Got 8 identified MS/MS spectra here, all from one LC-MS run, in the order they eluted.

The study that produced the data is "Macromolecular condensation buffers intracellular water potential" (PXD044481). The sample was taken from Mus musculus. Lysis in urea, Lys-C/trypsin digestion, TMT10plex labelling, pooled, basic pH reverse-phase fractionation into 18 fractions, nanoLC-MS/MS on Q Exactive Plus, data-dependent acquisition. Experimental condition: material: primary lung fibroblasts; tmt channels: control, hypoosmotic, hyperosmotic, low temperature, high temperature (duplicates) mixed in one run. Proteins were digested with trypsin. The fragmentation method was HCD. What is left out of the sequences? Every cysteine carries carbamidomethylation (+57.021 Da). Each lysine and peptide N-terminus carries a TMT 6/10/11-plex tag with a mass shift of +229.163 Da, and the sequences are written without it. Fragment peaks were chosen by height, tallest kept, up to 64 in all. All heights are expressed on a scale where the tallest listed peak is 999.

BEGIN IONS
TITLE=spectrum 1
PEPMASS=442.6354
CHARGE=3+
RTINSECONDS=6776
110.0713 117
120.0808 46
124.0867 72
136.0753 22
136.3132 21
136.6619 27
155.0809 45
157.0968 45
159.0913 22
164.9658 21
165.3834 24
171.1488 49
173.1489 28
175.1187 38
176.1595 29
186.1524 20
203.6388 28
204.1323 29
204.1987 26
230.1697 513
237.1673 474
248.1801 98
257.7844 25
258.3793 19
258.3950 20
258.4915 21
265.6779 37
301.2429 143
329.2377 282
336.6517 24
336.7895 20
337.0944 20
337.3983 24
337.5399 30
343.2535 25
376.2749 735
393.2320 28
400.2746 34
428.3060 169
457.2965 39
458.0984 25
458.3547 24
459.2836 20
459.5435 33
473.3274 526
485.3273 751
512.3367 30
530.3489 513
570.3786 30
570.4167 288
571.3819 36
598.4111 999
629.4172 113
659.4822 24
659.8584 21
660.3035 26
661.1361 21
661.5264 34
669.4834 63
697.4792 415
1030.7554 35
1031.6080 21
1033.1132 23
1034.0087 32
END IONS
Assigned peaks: 376.2749 = y1, 473.3274 = y2, 237.1673 = y2++, 530.3489 = y3, 265.6779 = y3++, 629.4172 = y4, 329.2377 = b1, 428.3060 = b2, 485.3273 = b3, 598.4111 = b4, 697.4792 = b5, 512.3367 = y3-H2O, 301.2429 = a1, 570.4167 = a4, 669.4834 = a5, 155.0809 = internal-GP, 157.0968 = internal-VG, 230.1697 = whole tag
Sequence: VVGLVVGPK
Posterior probability: 99%

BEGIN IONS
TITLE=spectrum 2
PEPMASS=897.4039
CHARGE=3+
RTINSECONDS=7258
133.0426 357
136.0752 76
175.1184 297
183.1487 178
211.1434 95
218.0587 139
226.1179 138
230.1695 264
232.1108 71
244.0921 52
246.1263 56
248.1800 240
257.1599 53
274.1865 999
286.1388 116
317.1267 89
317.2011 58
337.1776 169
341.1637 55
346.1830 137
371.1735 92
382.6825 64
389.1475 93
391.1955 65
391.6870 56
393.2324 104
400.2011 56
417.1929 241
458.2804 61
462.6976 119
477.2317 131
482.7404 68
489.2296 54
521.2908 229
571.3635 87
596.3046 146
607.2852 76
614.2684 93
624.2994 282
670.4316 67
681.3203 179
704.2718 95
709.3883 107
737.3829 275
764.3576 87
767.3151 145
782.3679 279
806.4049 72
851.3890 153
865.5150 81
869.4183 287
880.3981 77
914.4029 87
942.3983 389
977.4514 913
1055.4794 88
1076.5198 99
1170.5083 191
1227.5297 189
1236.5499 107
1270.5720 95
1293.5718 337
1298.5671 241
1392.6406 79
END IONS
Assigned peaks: 175.1184 = y1, 274.1865 = y2, 607.2852 = y5, 767.3151 = y6, 880.3981 = y7, 977.4514 = y8, 489.2296 = y8++, 1076.5198 = y9, 1236.5499 = y10, 1293.5718 = y11, 1392.6406 = y12, 393.2324 = b1, 521.2908 = b2, 681.3203 = b3, 782.3679 = b4, 942.3983 = b5, 1055.4794 = b6, 1170.5083 = b7, 1227.5297 = b8, 1298.5671 = b9, 257.1599 = y2-NH3, 764.3576 = b4-H2O, 914.4029 = a5, 1270.5720 = a9, 183.1487 = internal-PL-CO, 211.1434 = internal-PL, 218.0587 = internal-GC, 244.0921 = internal-DGA, 286.1388 = internal-LDG, 317.1267 = internal-VGC, 371.1735 = internal-PLC, 389.1475 = internal-CLD, 704.2718 = internal-PLCSMD, 133.0426 = imm(C(cam)), 136.0752 = imm(Y), 230.1695 = whole tag
Sequence: YQCTCLDGAVGCVPLCSMDVR
Posterior probability: 99%

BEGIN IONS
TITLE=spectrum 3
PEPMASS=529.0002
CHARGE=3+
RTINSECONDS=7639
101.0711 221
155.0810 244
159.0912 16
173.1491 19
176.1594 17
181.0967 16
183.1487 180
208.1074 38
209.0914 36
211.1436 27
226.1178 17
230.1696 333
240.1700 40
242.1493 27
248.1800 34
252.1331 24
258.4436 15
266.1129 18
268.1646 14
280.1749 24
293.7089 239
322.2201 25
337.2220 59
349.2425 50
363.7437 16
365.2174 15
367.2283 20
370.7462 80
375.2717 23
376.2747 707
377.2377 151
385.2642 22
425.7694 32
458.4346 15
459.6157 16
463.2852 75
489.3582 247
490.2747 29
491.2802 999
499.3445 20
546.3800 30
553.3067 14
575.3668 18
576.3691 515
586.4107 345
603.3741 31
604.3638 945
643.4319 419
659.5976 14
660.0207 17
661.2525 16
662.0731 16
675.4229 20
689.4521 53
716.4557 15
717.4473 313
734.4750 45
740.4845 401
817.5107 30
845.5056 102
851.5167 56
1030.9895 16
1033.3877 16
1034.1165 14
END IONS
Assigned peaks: 376.2747 = y1, 489.3582 = y2, 586.4107 = y3, 293.7089 = y3++, 643.4319 = y4, 322.2201 = y4++, 740.4845 = y5, 370.7462 = y5++, 377.2377 = b1, 491.2802 = b2, 604.3638 = b3, 717.4473 = b4, 845.5056 = b5, 851.5167 = y6-NH3, 349.2425 = a1, 463.2852 = a2, 576.3691 = a3, 689.4521 = a4, 817.5107 = a5, 155.0810 = internal-PG, 183.1487 = internal-PI-CO, 211.1436 = internal-PI, 226.1178 = internal-QP, 242.1493 = internal-IQ, 252.1331 = internal-PGP, 268.1646 = internal-GPI, 365.2174 = internal-PGPI, 101.0711 = imm(Q), 230.1696 = whole tag
Sequence: FNIIQPGPIK
Posterior probability: 99%

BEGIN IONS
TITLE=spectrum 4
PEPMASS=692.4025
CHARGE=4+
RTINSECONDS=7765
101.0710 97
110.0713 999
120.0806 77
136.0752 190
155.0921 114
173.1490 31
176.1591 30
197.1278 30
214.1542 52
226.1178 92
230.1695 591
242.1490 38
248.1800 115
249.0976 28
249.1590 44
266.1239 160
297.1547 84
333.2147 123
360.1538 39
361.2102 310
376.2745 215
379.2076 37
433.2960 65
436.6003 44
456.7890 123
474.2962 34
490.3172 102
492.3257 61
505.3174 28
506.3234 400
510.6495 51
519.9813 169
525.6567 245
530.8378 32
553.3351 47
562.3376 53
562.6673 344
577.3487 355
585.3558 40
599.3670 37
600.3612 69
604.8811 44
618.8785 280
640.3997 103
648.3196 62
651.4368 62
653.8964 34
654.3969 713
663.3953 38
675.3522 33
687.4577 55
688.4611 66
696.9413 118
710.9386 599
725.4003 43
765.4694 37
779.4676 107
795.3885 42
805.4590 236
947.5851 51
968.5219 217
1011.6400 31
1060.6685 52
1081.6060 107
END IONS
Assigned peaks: 376.2745 = y1, 490.3172 = y2, 577.3487 = y3, 805.4590 = y5, 968.5219 = y6, 1081.6060 = y7, 361.2102 = b1, 456.7890 = b4++, 1011.6400 = b5, 506.3234 = b5++, 618.8785 = b7++, 654.3969 = b8++, 710.9386 = b9++, 779.4676 = b10++, 519.9813 = b10+++, 562.6673 = b11+++, 600.3612 = b12+++, 675.3522 = y4-NH3, 333.2147 = a1, 197.1278 = internal-VP, 214.1542 = internal-QL-CO, 226.1178 = internal-PQ, 242.1490 = internal-QL, 266.1239 = internal-HQ, 297.1547 = internal-PQA, 379.2076 = internal-IHQ, 651.4368 = internal-PPKV, 101.0710 = imm(Q), 110.0713 = imm(H), 136.0752 = imm(Y), 230.1695 = whole tag
Sequence: MPPKVPQAIHQLYLDSNK
Posterior probability: 99%

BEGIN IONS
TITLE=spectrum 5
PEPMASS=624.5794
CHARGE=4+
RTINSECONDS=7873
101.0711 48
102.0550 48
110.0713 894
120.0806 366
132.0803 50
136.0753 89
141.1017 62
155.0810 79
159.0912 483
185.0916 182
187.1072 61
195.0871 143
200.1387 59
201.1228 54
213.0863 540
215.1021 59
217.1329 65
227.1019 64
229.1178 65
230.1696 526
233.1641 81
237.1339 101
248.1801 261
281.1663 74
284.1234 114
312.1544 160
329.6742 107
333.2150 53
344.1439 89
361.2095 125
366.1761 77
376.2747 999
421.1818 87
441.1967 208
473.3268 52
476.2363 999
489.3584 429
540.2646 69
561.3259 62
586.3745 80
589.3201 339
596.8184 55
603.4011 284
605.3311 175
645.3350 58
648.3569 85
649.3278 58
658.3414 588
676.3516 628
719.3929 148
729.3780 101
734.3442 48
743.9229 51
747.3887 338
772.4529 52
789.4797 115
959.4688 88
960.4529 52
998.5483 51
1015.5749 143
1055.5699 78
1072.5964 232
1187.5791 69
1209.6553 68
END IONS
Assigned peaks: 376.2747 = y1, 489.3584 = y2, 603.4011 = y3, 789.4797 = y4, 1015.5749 = y6, 1072.5964 = y7, 1209.6553 = y8, 605.3311 = y8++, 719.3929 = y10++, 361.2095 = b1, 476.2363 = b2, 589.3201 = b3, 676.3516 = b4, 747.3887 = b5, 959.4688 = b7, 1187.5791 = b9, 586.3745 = y3-NH3, 772.4529 = y4-NH3, 998.5483 = y6-NH3, 1055.5699 = y7-NH3, 596.8184 = y8-NH3++, 658.3414 = b4-H2O, 729.3780 = b5-H2O, 333.2150 = a1, 561.3259 = a3, 648.3569 = a4, 155.0810 = internal-GP, 185.0916 = internal-PD-CO, 187.1072 = internal-DV-CO, 195.0871 = internal-HG, 201.1228 = internal-IS, 213.0863 = internal-PD, 215.1021 = internal-DV, 227.1019 = internal-PE, 229.1178 = internal-DI, 237.1339 = internal-VH, 284.1234 = internal-APD, 312.1544 = internal-PDV, 344.1439 = internal-DVE, 366.1761 = internal-EVH, 421.1818 = internal-HGPE, 441.1967 = internal-PDVE, 540.2646 = internal-PDVEV, 102.0550 = imm(E), 110.0713 = imm(H), 159.0912 = imm(W), 230.1696 = whole tag
Sequence: MDISAPDVEVHGPEWNLK
Posterior probability: 99%

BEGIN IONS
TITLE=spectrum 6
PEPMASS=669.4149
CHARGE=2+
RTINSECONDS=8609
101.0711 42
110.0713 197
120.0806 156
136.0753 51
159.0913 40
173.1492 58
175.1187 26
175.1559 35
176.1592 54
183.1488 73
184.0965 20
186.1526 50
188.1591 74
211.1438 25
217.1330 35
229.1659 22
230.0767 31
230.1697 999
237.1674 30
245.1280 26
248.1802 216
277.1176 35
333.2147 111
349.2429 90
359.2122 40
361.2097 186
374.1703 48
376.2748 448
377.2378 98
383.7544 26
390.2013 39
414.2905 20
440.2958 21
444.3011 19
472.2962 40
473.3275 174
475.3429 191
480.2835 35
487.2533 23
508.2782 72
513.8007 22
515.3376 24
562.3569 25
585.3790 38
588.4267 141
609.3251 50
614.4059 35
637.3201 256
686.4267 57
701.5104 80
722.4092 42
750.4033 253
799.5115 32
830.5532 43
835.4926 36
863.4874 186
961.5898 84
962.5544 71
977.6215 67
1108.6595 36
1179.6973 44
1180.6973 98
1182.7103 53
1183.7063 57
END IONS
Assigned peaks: 376.2748 = y1, 475.3429 = y2, 588.4267 = y3, 701.5104 = y4, 830.5532 = y5, 977.6215 = y6, 361.2097 = b1, 508.2782 = b2, 637.3201 = b3, 750.4033 = b4, 863.4874 = b5, 962.5544 = b6, 333.2147 = a1, 480.2835 = a2, 609.3251 = a3, 722.4092 = a4, 835.4926 = a5, 277.1176 = internal-FE, 390.2013 = internal-FEL, 120.0806 = imm(F), 230.1697 = whole tag
Sequence: MFELLVK
Posterior probability: 85%
Other possibilities: MFEILVK - 10%
The I/L forms fit the peaks equally well.

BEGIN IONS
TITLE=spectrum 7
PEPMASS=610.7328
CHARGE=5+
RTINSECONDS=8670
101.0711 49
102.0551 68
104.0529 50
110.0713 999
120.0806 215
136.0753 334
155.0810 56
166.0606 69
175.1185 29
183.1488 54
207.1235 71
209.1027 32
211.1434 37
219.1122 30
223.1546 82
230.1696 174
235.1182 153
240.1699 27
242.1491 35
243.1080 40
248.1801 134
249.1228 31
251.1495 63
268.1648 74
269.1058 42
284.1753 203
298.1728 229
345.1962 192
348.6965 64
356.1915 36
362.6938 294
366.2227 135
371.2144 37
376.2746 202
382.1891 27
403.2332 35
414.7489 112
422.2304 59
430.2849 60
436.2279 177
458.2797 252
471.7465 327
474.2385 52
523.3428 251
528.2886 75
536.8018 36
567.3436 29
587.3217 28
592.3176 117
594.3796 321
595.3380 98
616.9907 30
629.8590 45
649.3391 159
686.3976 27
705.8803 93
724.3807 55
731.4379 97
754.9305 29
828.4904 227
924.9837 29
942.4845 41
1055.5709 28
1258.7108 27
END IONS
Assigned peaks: 376.2746 = y1, 523.3428 = y2, 594.3796 = y3, 731.4379 = y4, 366.2227 = y4++, 828.4904 = y5, 414.7489 = y5++, 1258.7108 = y9, 629.8590 = y9++, 686.3976 = y10++, 754.9305 = y11++, 345.1962 = b1, 458.2797 = b2, 595.3380 = b3, 298.1728 = b3++, 724.3807 = b4, 362.6938 = b4++, 436.2279 = b5++, 942.4845 = b6, 471.7465 = b6++, 1055.5709 = b7, 528.2886 = b7++, 592.3176 = b8++, 649.3391 = b9++, 705.8803 = b10++, 924.9837 = b14++, 616.9907 = b14+++, 430.2849 = a2, 567.3436 = a3, 155.0810 = internal-GP, 183.1488 = internal-PL-CO, 207.1235 = internal-PH-CO, 209.1027 = internal-HA, 211.1434 = internal-PL, 219.1122 = internal-FA, 223.1546 = internal-LH-CO, 235.1182 = internal-PH, 242.1491 = internal-LQ, 243.1080 = internal-QN, 251.1495 = internal-LH, 268.1648 = internal-IGP, 269.1058 = internal-MH, 356.1915 = internal-LQN, 382.1891 = internal-LMH, 101.0711 = imm(Q), 102.0551 = imm(E), 104.0529 = imm(M), 110.0713 = imm(H), 120.0806 = imm(F), 136.0753 = imm(Y), 230.1696 = whole tag
Sequence: DLHEFALQNLMHIGPLYPHAFK
Posterior probability: 99%

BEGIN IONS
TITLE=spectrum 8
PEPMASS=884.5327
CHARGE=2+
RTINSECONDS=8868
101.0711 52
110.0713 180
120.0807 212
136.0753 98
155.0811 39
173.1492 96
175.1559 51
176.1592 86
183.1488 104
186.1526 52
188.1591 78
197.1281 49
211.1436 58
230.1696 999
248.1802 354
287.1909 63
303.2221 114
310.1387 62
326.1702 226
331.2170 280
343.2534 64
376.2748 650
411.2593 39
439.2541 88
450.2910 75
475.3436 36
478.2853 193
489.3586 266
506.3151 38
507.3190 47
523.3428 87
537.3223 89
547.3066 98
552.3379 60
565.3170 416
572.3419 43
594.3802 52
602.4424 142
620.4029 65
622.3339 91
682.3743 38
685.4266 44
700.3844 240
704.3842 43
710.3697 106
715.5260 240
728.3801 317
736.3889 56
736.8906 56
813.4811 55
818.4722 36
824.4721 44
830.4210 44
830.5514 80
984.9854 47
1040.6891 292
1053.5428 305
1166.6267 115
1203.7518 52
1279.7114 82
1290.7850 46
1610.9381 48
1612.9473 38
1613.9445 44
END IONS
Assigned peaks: 376.2748 = y1, 489.3586 = y2, 602.4424 = y3, 715.5260 = y4, 830.5514 = y5, 1040.6891 = y7, 1203.7518 = y8, 1290.7850 = y9, 331.2170 = b1, 478.2853 = b2, 565.3170 = b3, 728.3801 = b4, 1053.5428 = b7, 1166.6267 = b8, 1279.7114 = b9, 547.3066 = b3-H2O, 710.3697 = b4-H2O, 303.2221 = a1, 450.2910 = a2, 537.3223 = a3, 700.3844 = a4, 183.1488 = internal-PL-CO, 211.1436 = internal-PL, 326.1702 = internal-PLD, 439.2541 = internal-PLDL, 552.3379 = internal-PLDLL, 120.0807 = imm(F), 136.0753 = imm(Y), 230.1696 = whole tag
Sequence: TFSYPLDLLLK
Posterior probability: 99%